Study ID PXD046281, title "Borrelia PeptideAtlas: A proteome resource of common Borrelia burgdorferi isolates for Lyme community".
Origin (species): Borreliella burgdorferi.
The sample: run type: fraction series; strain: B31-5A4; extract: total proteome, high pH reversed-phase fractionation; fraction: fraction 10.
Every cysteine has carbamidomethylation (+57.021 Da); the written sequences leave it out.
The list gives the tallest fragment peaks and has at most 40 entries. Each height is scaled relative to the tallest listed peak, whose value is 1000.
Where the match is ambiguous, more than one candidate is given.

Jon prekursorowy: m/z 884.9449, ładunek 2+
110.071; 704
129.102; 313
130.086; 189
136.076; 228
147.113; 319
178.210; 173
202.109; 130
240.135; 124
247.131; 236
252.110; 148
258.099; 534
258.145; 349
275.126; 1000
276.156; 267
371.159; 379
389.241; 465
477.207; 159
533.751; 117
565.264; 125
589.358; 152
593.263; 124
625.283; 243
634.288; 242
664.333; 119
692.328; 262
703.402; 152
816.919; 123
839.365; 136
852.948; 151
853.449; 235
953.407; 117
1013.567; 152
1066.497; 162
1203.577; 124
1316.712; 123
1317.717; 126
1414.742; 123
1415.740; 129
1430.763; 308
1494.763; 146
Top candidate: HHNGFVM(+15.99)NLNSILEK, probability 0.99
Molecular formula: C77H121N23O23S
Calculated monoisotopic mass: 1767.8726 Da
Mass error: +1.5 ppm
Neutral mass: 1767.875 Da
Residues whose order the peaks leave open: N3-F5
Ions assigned: 147.113 = y1 | 276.156 = y2 | 389.241 = y3 | 589.358 = y5 | 703.402 = y6 | 1494.763 = y13 | 275.126 = b2 | 593.263 = b5 | 692.328 = b6 | 839.365 = b7 | 953.407 = b8 | 477.207 = b8(2+) | 1066.497 = b9 | 533.751 = b9(2+) | 634.288 = b11(2+) | 129.102 = y1-18 | 130.086 = y1-17 | 258.145 = y2-18 | 1013.567 = y9-64 | 1316.712 = y12-64 | 1430.763 = y13-64 | 371.159 = b3-18 | 1203.577 = b11-64 | 625.283 = b11-18(2+) | 247.131 = a2 | 565.264 = a5 | 664.333 = a6 | 852.948 = precursor-64(2+) | 252.110 = int(HN) | 110.071 = immonium H | 853.449 = precursor-64(2+)+i | 1317.717 = y12-64+i